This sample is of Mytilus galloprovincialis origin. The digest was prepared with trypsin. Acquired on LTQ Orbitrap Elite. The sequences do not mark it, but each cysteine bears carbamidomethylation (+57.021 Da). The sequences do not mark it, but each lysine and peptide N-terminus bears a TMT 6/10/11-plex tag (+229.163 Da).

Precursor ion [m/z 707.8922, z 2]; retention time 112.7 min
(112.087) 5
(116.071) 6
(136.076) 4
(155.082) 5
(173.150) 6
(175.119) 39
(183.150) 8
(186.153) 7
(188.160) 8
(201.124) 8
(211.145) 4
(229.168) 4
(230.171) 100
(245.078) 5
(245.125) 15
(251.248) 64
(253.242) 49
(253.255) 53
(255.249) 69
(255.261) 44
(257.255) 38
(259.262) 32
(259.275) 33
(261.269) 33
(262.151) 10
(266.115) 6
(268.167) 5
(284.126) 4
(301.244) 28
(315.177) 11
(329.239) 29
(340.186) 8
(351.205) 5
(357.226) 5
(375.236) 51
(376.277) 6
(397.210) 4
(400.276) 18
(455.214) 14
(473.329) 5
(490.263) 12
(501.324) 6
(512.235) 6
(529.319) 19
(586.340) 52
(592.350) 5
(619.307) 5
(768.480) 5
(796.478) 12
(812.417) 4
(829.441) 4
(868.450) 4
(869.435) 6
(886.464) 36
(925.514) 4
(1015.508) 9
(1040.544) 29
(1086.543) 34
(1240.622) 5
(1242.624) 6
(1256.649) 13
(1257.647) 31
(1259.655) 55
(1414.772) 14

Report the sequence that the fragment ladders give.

At charge 2+, a precursor m/z of 707.8922 gives a neutral mass of 1413.770 Da.

y-ion ladder, read starting at the C-terminus, from H2O plus a proton (19.018):
y1 175.119: +156.101 = R
y2 262.151: +87.032 = S
y3 375.236: +113.085 = L/I
y4 490.263: +115.027 = D
y5 619.307: +129.044 = E
y7 829.441: +210.134 = a mass that would fit L/I + P
y8 886.464: +57.023 = G
y9 1015.508: +129.044 = E
y10 1086.543: +71.035 = A
From the final y ion to the whole peptide (MH+): 328.23 = V with the terminal +229.16

The b series goes from the N-terminus, and its starting value is a proton (1.007):
b1 329.239: +328.232 = V with the terminal +229.16
b2 400.276: +71.037 = A
b3 529.319: +129.043 = E
b4 586.340: +57.021 = G
b6 796.478: +210.138 = a mass that would fit L/I + P
b7 925.514: +129.036 = E
b8 1040.544: +115.030 = D
End of the b ladder to MH+ - H2O: 356.22 = residues left unassigned

Sequence with mass gaps: VAEG<210.138>EDLSR. L is written for L/I.

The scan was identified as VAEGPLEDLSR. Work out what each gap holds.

PL weighs 210.137, for the gap of 210.138.
Peptide mass: 1413.767 Da (calculated).

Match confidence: 0.99
Marked peaks: 112.087 [imm R-NH3]; 175.119 [y1]; 230.171 [cleaved tag]; 245.125 [y2-NH3]; 262.151 [y2]; 266.115 [internal-EGP-H2O]; 268.167 [internal-GPL]; 284.126 [internal-EGP]; 301.244 [a1]; 329.239 [b1]; 340.186 [internal-PLE]; 357.226 [y3-H2O]; 375.236 [y3]; 397.210 [internal-EGPL]; 400.276 [b2]; 455.214 [internal-PLED]; 490.263 [y4]; 501.324 [a3]; 529.319 [b3]; 586.340 [b4]; 619.307 [y5]; 768.480 [a6]; 796.478 [b6]; 812.417 [y7-NH3]; 829.441 [y7]; 868.450 [y8-H2O]; 869.435 [y8-NH3]; 886.464 [y8]; 925.514 [b7]; 1015.508 [y9]; 1040.544 [b8]; 1086.543 [y10]; 1414.772 [prec]